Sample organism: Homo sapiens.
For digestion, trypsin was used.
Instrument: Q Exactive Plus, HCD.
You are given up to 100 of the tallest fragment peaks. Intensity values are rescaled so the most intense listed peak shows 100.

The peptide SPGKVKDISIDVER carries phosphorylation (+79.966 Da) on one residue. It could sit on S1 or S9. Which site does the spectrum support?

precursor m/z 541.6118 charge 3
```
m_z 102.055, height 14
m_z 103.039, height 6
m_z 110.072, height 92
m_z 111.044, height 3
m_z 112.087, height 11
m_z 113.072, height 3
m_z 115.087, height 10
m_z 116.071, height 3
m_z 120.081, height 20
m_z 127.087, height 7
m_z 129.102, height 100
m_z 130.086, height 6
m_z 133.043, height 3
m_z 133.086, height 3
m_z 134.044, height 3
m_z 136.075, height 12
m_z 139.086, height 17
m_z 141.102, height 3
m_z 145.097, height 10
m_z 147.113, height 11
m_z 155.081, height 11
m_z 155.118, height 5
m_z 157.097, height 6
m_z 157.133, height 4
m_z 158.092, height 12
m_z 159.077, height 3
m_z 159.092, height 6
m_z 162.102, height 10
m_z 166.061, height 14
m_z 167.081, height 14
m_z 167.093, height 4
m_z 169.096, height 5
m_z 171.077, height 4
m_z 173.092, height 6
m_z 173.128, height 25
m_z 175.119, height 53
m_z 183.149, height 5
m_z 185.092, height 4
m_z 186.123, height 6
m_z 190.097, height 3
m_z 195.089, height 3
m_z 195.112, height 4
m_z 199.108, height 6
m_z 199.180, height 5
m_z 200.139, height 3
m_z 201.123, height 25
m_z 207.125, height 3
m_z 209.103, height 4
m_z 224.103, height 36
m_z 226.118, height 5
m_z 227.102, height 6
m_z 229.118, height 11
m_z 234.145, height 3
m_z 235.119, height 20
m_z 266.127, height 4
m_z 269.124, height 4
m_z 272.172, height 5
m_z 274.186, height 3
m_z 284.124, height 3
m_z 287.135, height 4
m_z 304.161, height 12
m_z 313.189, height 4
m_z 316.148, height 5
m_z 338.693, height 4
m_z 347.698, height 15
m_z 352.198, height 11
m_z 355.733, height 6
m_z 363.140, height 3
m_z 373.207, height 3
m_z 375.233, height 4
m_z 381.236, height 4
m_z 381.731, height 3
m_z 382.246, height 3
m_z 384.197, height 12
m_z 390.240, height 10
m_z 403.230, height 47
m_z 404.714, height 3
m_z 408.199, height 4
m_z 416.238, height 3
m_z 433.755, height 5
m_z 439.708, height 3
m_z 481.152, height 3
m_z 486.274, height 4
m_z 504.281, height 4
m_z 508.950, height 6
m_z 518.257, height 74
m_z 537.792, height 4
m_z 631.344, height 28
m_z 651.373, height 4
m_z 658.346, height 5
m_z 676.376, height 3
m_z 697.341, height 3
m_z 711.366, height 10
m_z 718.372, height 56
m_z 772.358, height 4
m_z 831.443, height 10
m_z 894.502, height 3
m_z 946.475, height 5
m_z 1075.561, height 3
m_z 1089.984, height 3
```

It is S1, and not S9, that fits y9(2+) at 537.792, y6 at 718.372 and y8 at 946.475. S1 carries the modification: S(ph)PGKVKDISIDVER.

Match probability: 99%
Annotation: imm(E) = 102.06, imm(R-17) = 112.09, y1-17 = 158.09, b2-98 = 167.08, y1 = 175.12, b3-98 = 224.10, y2-17 = 287.14, y2 = 304.16, int. DIS = 316.15, b7-98(2+) = 347.70, b4-98 = 352.20, int. PGKV = 382.25, y3 = 403.23, precursor-98(3+) = 508.95, y4 = 518.26, y9(2+) = 537.79, y5 = 631.34, y11(2+) = 651.37, y6 = 718.37, b9-98 = 894.50, y8 = 946.48